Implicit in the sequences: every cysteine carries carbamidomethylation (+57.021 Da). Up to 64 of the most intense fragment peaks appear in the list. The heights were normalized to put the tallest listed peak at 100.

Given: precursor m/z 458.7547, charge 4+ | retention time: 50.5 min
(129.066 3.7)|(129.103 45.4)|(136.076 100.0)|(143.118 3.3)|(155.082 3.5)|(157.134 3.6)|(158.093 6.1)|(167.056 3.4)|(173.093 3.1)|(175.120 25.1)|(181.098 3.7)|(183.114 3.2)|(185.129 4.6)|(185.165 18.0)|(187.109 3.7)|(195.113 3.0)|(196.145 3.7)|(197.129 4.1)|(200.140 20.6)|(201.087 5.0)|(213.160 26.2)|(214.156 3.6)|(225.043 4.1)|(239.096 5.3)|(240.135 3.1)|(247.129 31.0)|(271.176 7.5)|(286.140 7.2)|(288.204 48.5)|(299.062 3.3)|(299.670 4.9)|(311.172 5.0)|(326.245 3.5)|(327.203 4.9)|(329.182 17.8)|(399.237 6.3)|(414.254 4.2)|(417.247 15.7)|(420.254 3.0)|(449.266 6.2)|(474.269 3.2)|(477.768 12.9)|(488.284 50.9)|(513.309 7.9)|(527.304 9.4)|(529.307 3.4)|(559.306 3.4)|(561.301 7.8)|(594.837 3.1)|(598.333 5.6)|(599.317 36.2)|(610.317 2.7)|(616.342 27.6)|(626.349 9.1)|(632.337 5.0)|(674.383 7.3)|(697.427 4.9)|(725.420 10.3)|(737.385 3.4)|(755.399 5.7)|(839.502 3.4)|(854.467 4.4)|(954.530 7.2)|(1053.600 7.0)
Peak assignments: 136.076 (immonium Y), 157.134 (int LA-CO), 158.093 (y1-NH3), 173.093 (int AE-CO), 175.120 (y1), 183.114 (b2-NH3), 185.129 (int LA), 200.140 (b2), 201.087 (int AE), 271.176 (y2-NH3), 286.140 (int ADV), 288.204 (y2), 299.670 (y5-H2O 2+), 311.172 (b3-H2O), 327.203 (int PTK), 329.182 (b3), 399.237 (y3-H2O), 417.247 (y3), 420.254 (b8 2+), 477.768 (b9 2+), 488.284 (y4), 527.304 (b10 2+), 598.333 (y5-H2O), 599.317 (y5-NH3), 616.342 (y5), 626.349 (int PTKLAD), 839.502 (b8), 954.530 (b9), 1053.600 (b10)
Best hit: AKEPTKLADVYQAELR
Confidence: firm
Modifications: none
Calculated mass: 1830.9840 Da
Explained intensity: 64%
Cleavages seen: 10 of 15
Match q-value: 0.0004
Order not shown by the fragments: A1-K2, P4-A8

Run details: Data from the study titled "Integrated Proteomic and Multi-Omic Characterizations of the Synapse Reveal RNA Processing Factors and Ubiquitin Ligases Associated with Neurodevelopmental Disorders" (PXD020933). Organisms in this study: Homo sapiens and Mus musculus. The sample: material: cortex; genotype: wild type; treatment: immunoprecipitation with anti-CUL3; time: adult; extract: immunoprecipitate. The peptides come from proteins digested with trypsin. Mass spectrometer: Q Exactive. Fragmentation method: HCD.